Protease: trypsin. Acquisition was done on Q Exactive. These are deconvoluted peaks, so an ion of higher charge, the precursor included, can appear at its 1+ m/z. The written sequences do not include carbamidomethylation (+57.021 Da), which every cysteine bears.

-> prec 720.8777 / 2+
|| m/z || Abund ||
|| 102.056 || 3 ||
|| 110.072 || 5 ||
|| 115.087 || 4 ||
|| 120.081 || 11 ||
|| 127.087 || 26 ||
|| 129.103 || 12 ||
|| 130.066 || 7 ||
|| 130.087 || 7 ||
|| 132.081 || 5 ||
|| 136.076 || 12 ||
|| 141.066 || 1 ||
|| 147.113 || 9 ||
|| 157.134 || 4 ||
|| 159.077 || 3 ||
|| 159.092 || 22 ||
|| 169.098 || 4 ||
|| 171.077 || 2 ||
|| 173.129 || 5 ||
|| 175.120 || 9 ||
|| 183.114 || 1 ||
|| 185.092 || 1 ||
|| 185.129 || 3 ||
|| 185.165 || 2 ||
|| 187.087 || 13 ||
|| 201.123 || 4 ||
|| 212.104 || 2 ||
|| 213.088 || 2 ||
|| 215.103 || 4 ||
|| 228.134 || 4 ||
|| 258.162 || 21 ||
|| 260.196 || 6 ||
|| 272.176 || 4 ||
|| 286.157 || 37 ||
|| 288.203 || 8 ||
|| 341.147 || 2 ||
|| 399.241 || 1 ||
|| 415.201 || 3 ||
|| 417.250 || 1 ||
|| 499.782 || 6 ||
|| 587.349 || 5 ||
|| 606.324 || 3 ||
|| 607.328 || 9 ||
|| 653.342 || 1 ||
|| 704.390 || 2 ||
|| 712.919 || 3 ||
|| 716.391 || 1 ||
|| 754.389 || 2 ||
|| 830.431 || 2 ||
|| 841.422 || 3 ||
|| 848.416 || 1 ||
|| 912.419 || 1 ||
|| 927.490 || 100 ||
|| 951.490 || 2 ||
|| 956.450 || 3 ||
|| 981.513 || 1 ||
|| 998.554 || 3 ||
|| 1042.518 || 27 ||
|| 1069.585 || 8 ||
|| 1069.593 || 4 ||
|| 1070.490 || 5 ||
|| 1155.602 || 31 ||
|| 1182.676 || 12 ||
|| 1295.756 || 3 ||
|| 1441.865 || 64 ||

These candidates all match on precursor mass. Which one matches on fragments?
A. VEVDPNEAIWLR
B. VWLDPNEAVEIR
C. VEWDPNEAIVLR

B

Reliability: very high, 99%
Ion assignments: immonium E at 102.056 | immonium W at 159.092 | y1 at 175.120 | internal DP-CO at 185.092 | internal PN at 212.104 | internal DP at 213.088 | a2 at 258.162 | b2 at 286.157 | y2 at 288.203 | internal PNE at 341.147 | b3 at 399.241 | internal WLD at 415.201 | y3 at 417.250 | y5 at 587.349 | y6 at 716.391 | y7 at 830.431 | y8 at 927.490 | y9 at 1042.518 | y10 at 1155.602